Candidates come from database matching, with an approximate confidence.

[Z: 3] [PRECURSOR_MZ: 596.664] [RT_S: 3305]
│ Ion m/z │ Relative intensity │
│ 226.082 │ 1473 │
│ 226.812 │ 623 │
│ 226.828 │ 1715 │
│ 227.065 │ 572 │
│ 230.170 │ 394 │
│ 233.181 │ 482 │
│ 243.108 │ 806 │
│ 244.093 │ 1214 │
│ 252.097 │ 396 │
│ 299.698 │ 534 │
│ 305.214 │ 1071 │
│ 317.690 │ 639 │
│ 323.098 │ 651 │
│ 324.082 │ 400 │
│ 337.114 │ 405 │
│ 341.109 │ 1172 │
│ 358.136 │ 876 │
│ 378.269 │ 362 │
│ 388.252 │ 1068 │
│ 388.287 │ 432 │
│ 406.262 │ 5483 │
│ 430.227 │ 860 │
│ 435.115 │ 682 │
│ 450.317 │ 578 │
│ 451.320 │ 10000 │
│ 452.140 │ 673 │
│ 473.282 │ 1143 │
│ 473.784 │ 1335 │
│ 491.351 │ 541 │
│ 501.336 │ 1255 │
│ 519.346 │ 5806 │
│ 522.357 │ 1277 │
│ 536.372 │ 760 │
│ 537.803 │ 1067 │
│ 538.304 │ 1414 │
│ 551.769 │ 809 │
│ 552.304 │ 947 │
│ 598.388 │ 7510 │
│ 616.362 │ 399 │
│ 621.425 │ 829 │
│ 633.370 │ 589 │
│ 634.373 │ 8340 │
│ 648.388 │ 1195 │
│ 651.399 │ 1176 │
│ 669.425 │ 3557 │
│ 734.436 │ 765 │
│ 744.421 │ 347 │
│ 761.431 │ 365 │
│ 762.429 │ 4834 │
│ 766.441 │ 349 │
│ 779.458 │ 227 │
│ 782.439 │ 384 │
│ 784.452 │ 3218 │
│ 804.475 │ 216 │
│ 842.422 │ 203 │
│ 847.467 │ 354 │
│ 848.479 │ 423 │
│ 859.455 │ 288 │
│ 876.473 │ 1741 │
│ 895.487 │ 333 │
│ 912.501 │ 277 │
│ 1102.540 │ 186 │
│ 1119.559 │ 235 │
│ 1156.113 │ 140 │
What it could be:
1. (tmtpro)-TLDQNQDAFK(tmtpro), 99%
Elemental formula: C66[13C]14H128N16[15N]4O25
Intensity explained: 69%
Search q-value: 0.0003
Source protein: TonB C-terminal domain-containing protein (Bd3504, Q6MHN6)
Position in protein: 50-59
Species: Bdellovibrio bacteriovorus
Ions assigned: 243.108 = int. QN | 244.093 = int. DQ | 299.698 = y2++ | 305.214 = cleaved tag | 358.136 = int. DQN | 378.269 = a1 | 406.262 = b1 | 451.320 = y1 | 491.351 = a2 | 501.336 = b2-H2O | 519.346 = b2 | 598.388 = y2 | 616.362 = b3-H2O | 634.373 = b3 | 669.425 = y3 | 734.436 = a4 | 744.421 = b4-H2O | 762.429 = b4 | 766.441 = y4-H2O | 784.452 = y4 | 848.479 = a5 | 859.455 = b5-NH3 | 876.473 = b5 | 895.487 = y5-NH3 | 912.501 = y5 | 1102.540 = b7-NH3 | 1119.559 = b7

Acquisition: Sample from Bdellovibrio bacteriovorus HD100. The sample: strain: HD100 and K-12 MG1655; material: cell pellet; genotype: wild type; medium: Ca/HEPES buffer. Peptides were generated by digestion with trypsin. The data come from Orbitrap Fusion Lumos.